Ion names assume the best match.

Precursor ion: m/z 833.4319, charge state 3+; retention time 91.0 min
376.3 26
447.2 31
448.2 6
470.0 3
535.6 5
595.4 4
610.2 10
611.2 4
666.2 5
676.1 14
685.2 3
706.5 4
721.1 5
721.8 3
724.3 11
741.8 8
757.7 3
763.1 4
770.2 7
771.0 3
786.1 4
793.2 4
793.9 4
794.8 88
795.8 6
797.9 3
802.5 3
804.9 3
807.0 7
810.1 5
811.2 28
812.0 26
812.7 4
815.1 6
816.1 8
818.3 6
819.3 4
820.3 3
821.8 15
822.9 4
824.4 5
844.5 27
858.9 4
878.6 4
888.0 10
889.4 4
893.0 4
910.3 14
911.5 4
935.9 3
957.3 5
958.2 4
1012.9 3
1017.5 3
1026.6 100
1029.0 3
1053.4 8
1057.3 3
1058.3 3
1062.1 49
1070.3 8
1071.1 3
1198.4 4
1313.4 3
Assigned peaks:
376.3  y1
447.2  y2
610.2  y3
724.3  y4
811.2  y5
910.3  y6
1057.3  y7
595.4  b3
666.2  b4
957.3  b7
1070.3  b8
1198.4  b9
1313.4  b10
794.8  b12(2+)
844.5  b13(2+)
888.0  b14(2+)
1026.6  b16(2+)
1062.1  b17(2+)
448.2  y2 13C
611.2  y3 13C
911.5  y6 13C
958.2  b7 13C
1071.1  b8 13C
Potential peptides: {"(tmt)-YAMAGSFLQDQFVSNYAK(tmt)": "99%"}
Modified residues: a TMT 6/10/11-plex tag on the N-terminus and a TMT 6/10/11-plex tag on K18 | Theoretical neutral mass: 2497.2717 Da | Bond coverage: 13 of 17 | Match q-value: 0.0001 | Organism: Mus musculus | Observed mass: 2497.274 Da

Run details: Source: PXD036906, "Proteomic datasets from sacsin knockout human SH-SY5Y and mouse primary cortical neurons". Species of origin: Mus musculus. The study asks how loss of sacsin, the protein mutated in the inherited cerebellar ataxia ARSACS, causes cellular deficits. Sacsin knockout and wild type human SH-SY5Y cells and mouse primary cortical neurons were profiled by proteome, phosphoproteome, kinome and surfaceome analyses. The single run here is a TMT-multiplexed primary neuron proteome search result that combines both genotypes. Proteins were digested with trypsin. Frag. method: CID. MS2 resolution: low (0.5 m/z tolerance).